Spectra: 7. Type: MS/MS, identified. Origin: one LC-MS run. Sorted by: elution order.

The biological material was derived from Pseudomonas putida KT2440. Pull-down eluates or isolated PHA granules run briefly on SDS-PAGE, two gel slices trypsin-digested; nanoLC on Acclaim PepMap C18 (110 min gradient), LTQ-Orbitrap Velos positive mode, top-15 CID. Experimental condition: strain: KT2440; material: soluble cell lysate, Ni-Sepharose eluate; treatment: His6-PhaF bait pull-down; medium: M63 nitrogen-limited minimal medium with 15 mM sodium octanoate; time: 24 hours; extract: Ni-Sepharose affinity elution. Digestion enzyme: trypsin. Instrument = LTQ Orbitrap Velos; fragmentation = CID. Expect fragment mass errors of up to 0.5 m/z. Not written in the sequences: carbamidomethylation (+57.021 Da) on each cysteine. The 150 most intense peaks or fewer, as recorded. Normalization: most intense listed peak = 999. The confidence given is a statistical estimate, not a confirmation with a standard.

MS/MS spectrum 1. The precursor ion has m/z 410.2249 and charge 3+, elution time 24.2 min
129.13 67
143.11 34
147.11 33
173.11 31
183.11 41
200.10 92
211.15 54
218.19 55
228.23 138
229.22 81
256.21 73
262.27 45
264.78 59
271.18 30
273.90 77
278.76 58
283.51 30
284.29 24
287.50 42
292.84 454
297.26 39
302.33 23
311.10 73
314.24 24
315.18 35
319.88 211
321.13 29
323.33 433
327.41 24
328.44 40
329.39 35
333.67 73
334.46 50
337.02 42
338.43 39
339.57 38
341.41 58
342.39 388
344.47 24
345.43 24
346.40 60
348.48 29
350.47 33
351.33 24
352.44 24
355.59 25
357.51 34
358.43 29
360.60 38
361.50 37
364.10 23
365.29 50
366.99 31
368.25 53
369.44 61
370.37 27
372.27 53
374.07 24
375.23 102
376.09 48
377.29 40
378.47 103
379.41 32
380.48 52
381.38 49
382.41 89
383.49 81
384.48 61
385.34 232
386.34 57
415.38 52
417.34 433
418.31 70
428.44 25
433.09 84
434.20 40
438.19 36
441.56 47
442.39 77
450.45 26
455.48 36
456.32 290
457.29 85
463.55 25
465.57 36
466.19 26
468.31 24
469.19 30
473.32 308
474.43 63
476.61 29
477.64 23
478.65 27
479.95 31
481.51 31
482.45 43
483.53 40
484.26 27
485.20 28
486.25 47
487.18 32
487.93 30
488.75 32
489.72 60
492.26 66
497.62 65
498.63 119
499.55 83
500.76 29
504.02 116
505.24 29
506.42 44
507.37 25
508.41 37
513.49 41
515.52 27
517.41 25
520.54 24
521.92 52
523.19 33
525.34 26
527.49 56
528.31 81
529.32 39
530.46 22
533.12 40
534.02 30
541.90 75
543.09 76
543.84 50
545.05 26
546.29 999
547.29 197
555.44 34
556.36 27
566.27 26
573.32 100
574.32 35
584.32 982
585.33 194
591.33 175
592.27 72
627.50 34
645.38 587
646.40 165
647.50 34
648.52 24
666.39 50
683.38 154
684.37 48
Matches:
1. RVEAQVEAQAK (confident, 99%)
Modifications: none; Formula: C51H89N17O18; Explained intensity: 49%; Precursor neutral mass: 1227.653 Da
Peaks accounted for: y5 = 546.29, b5 = 584.32, y6 = 645.38, b5^2 = 292.84, y4 = 417.34, y6^2 = 323.33, b6^2 = 342.39, b4 = 456.32, b3 = 385.34, y5 M+1 = 547.29, b5 M+1 = 585.33, y6 M+1 = 646.40, b6 = 683.38, a2 = 228.23, b4 M+1 = 457.29, b2 = 256.21, y4 M+1 = 418.31, b3 M+1 = 386.34, y2 = 218.19, b6 M+1 = 684.37, y1 = 147.11

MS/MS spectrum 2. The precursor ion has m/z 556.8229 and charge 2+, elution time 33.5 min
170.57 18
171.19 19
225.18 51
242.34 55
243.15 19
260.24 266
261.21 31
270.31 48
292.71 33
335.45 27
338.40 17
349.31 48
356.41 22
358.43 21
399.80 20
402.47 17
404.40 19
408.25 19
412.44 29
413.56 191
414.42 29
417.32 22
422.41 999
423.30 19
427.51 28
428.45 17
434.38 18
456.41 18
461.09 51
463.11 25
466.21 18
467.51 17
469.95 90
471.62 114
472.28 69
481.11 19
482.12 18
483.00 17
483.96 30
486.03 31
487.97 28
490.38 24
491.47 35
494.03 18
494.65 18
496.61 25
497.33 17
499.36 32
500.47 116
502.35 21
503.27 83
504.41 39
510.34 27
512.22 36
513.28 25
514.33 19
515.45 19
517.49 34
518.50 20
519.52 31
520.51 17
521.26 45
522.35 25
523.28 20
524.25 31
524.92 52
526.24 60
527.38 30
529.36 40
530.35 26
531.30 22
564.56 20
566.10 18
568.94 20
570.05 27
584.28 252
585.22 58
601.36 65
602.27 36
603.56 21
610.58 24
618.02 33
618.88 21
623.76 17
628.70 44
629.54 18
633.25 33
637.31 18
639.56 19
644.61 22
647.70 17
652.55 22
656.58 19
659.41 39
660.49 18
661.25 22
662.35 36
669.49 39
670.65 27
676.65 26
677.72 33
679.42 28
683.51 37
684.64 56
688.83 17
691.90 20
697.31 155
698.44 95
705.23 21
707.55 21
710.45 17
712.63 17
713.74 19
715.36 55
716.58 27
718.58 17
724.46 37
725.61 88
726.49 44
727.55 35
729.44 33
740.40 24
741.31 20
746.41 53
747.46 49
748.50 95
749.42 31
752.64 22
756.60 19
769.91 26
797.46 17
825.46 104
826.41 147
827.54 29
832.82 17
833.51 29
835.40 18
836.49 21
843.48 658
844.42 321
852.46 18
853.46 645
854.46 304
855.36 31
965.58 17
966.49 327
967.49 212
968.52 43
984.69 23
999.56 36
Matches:
1. LGVPSRNEIK (confident, 99%)
Modifications: none; Formula: C48H85N15O15; Explained intensity: 50%; Precursor neutral mass: 1111.631 Da
Peaks accounted for: y7^2 = 422.41, y7 = 843.48, b8 = 853.46, b9 = 966.49, y7 M+1 = 844.42, b8 M+1 = 854.46, y2 = 260.24, b9 M+1 = 967.49, y7-17 = 826.41, y9^2 = 500.47, y7-18 or a8 = 825.46, y4 = 503.27, y6 = 746.41, b4-18 = 349.31, y5 = 659.41, b7 = 724.46, y9 = 999.56, y6-17 = 729.44, y7-17 M+1 = 827.54, y5 M+1 = 660.49

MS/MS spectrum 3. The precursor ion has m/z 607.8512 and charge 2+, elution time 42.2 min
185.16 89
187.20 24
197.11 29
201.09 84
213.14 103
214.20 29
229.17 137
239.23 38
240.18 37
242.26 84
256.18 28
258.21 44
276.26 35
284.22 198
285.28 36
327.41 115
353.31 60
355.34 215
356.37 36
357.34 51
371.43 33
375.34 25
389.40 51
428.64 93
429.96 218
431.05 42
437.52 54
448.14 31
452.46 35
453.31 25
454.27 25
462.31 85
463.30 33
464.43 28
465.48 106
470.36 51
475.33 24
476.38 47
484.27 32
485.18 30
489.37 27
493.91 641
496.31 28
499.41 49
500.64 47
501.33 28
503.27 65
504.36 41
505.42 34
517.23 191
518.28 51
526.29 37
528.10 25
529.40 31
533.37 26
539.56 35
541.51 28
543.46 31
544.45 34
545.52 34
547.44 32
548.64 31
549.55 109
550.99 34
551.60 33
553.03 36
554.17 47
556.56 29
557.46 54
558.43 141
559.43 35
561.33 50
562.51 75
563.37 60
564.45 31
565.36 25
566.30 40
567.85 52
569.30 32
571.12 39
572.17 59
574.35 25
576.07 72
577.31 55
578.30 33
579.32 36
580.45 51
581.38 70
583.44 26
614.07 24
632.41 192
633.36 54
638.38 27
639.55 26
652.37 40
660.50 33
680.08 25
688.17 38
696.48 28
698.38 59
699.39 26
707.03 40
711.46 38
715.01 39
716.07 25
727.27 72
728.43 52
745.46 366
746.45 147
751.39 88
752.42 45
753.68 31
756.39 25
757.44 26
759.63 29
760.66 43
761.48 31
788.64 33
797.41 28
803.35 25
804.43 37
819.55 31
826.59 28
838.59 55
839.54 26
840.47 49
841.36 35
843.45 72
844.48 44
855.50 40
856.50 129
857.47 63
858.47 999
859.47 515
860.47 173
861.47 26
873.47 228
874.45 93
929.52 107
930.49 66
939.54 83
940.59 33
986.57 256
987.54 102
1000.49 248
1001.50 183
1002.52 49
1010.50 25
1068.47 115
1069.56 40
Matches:
1. VEIQLDKIEK (confident, 99%)
Modifications: none; Formula: C54H95N13O18; Explained intensity: 29%; Precursor neutral mass: 1213.688 Da
Peaks accounted for: y8^2 = 493.91, y6 = 745.46, y8 = 986.57, y7 = 873.47, y5 = 632.41, y4 = 517.23, y6 M+1 = 746.45, y9^2 = 558.43, b2 = 229.17, y7-17 = 856.50, b9 = 1068.47, y8 M+1 = 987.54, y7 M+1 = 874.45, a2 = 201.09, b8 = 939.54, y7-17 M+1 = 857.47, b6 = 698.38, y5 M+1 = 633.36, y4 M+1 = 518.28, b9 M+1 = 1069.56, y2 = 276.26, b8 M+1 = 940.59, b6 M+1 = 699.39

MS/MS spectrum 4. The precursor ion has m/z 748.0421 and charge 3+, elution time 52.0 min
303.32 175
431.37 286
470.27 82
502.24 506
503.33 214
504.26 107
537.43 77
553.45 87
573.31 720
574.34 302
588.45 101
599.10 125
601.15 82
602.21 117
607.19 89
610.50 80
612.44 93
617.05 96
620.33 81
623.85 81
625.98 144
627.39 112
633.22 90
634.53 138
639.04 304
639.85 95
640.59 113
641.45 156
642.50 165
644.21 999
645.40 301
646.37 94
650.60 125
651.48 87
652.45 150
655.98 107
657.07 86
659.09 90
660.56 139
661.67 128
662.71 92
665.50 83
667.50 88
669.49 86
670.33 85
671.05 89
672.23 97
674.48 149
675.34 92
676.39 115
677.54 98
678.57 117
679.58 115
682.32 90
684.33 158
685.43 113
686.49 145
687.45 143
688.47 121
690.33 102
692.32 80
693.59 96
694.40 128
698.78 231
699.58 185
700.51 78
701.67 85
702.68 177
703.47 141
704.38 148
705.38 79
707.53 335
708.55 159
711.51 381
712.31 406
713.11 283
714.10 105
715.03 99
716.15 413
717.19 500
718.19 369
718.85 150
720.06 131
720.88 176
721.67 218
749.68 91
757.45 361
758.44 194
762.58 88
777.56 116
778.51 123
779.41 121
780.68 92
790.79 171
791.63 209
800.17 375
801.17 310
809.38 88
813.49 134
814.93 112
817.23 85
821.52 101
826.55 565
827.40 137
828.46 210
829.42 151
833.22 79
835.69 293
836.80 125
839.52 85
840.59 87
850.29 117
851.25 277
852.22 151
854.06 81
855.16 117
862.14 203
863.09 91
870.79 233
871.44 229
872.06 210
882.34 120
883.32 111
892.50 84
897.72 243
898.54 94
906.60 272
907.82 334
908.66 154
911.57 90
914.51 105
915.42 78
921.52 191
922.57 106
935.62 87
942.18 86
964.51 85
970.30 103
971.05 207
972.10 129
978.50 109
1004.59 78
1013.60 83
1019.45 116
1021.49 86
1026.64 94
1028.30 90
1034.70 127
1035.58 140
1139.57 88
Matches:
1. TYSVHAAALEADGQALAAAQQR (confident, 99%)
Modifications: none; Formula: C95H152N30O33; Explained intensity: 25%; Precursor neutral mass: 2241.104 Da
Peaks accounted for: y6 = 644.21, y5 = 573.31, b17-18^2 = 826.55, y4 = 502.24, b7-18 or y14-18^2 = 712.31, b16^2 = 800.17, y7 = 757.45, y5 M+1 = 574.34, y6 M+1 = 645.40, y3 = 431.37, b19^2 = 906.60, y4 M+1 = 503.33, y8 = 828.46, y7 M+1 = 758.44, b21^2 = 1034.70, b9 = 914.51, y10 = 1013.60, b9 M+1 = 915.42

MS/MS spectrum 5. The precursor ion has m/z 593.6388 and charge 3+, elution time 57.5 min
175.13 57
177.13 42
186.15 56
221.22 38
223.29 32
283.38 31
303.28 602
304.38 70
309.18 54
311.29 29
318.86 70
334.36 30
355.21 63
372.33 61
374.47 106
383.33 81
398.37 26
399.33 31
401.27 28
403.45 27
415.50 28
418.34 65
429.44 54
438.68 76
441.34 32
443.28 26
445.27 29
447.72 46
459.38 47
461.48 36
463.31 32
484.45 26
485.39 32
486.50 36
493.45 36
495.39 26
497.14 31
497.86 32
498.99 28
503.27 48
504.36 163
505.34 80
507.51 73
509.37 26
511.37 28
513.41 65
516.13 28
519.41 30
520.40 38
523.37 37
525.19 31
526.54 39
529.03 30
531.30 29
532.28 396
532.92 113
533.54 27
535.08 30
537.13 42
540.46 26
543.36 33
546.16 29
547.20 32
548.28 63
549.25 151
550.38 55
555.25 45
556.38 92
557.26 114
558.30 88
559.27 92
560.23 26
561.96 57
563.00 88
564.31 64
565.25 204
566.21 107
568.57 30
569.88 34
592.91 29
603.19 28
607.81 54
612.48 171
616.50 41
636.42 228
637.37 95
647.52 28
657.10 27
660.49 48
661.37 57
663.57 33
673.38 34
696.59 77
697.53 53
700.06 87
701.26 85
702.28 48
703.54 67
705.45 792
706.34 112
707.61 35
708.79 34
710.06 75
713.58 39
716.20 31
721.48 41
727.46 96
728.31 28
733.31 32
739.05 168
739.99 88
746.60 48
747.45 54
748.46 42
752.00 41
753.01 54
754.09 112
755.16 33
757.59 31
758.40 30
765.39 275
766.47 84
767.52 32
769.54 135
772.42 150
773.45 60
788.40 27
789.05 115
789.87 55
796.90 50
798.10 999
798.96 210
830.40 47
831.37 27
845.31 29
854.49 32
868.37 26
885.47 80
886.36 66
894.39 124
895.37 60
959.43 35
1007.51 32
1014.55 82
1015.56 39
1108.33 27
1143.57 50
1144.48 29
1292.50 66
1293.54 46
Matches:
1. ALGKWSELEEAFDKR (confident, 99%)
Modifications: none; Formula: C80H123N21O25; Explained intensity: 47%; Precursor neutral mass: 1777.895 Da
Peaks accounted for: y13^2 = 798.10, y11^2 = 705.45, y2 = 303.28, y13^3 = 532.28, y6 = 765.39, y5 = 636.42, y4 = 565.25, y10^2 = 612.48, b13^2 = 739.05, y8^2 = 504.36, b7 = 772.42, y12^2 = 769.54, y7 = 894.39, y13-18^2 = 789.05, y5 M+1 = 637.37, b5 = 556.38, y6 M+1 = 766.47, b9 = 1014.55, y6^2 = 383.33, b8 = 885.47, y3 = 418.34, b7 M+1 = 773.45, y7 M+1 = 895.37, y1 = 175.13, b10 = 1143.57, b9 M+1 = 1015.56, y8 = 1007.51, b10 M+1 = 1144.48

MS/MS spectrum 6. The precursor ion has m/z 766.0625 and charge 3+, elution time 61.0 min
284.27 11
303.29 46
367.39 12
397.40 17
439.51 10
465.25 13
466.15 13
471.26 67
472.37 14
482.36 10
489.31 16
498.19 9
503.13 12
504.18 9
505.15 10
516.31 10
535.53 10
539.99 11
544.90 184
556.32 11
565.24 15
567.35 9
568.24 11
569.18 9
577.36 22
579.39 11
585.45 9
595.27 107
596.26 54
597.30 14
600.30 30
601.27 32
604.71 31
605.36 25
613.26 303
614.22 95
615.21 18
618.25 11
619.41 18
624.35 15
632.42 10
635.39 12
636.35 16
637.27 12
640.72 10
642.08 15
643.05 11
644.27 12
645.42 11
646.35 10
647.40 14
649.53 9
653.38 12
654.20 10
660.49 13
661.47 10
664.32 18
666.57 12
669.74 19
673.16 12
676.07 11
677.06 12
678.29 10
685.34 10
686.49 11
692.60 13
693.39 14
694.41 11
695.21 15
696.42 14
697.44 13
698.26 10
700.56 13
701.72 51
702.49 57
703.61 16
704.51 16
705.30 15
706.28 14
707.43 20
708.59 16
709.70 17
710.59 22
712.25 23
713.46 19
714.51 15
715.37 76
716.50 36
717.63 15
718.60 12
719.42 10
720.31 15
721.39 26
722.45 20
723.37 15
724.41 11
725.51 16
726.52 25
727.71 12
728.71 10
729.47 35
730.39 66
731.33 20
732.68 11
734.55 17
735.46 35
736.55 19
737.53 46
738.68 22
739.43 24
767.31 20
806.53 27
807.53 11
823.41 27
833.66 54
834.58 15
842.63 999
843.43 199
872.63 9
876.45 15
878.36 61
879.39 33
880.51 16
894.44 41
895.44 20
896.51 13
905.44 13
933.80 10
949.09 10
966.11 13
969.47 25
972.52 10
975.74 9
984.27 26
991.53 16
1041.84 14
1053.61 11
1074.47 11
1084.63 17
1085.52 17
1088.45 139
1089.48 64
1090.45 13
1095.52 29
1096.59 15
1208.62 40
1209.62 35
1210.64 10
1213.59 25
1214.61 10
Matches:
1. LTDPSVPIASNLPLYDEPAQR (confident, 99%)
Modifications: none; Formula: C102H162N26O34; Explained intensity: 54%; Precursor neutral mass: 2295.166 Da
Peaks accounted for: y15^2 = 842.63, b6 = 613.26, y9^2 = 544.90, y9 = 1088.45, b6-18 = 595.27, b6 M+1 = 614.22, y6 = 715.37, y4 = 471.26, y9 M+1 = 1089.48, y7 = 878.36, b6-18 M+1 = 596.26, y2 = 303.29, y13^2 = 737.53, b9 = 894.44, b12 = 1208.62, y6 M+1 = 716.50, b12 M+1 = 1209.62, y7 M+1 = 879.39, y10^2 = 601.27, y5 = 600.30, b11 = 1095.52, b8 = 823.41, b9 M+1 = 895.44, b11 M+1 = 1096.59, y4 M+1 = 472.37

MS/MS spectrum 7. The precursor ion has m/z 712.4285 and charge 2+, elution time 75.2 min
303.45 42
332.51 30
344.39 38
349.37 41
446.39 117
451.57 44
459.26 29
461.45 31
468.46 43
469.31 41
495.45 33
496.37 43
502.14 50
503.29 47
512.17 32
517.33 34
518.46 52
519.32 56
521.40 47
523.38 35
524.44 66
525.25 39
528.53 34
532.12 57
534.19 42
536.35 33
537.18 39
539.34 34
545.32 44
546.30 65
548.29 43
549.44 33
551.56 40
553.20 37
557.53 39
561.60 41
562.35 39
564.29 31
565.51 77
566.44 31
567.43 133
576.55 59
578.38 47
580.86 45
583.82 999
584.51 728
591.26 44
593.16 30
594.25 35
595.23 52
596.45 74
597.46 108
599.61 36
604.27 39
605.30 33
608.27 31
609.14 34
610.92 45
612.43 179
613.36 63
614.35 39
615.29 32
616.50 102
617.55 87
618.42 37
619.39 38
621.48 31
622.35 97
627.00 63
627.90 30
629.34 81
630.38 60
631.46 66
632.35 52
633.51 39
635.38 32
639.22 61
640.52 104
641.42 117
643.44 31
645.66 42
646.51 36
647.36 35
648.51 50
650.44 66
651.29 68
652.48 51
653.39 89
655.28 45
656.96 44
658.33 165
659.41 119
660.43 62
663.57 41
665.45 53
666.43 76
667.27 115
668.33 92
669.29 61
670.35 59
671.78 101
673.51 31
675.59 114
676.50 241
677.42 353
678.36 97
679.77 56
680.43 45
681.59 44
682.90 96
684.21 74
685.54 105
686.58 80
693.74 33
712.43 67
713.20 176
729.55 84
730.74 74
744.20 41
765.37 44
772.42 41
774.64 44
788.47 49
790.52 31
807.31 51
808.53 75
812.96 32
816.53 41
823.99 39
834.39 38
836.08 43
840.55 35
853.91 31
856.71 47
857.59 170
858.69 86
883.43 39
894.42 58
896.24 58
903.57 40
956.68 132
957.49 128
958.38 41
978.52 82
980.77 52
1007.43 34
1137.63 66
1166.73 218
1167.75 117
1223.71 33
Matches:
1. SGLPLVQLAVALDK (confident, 99%)
Modifications: none; Formula: C65H114N16O19; Explained intensity: 26%; Precursor neutral mass: 1422.842 Da
Peaks accounted for: y11^2 = 583.82, b7-18 = 677.42, y11 = 1166.73, y8 = 857.59, b6 = 567.43, y9 = 956.68, y11 M+1 = 1167.75, y4 = 446.39, y12^2 = 640.52, y6 = 616.50, b7-18 M+1 = 678.36, y8 M+1 = 858.69, y7 = 729.55, b8 = 808.53, y5 = 545.32, b8-18 = 790.52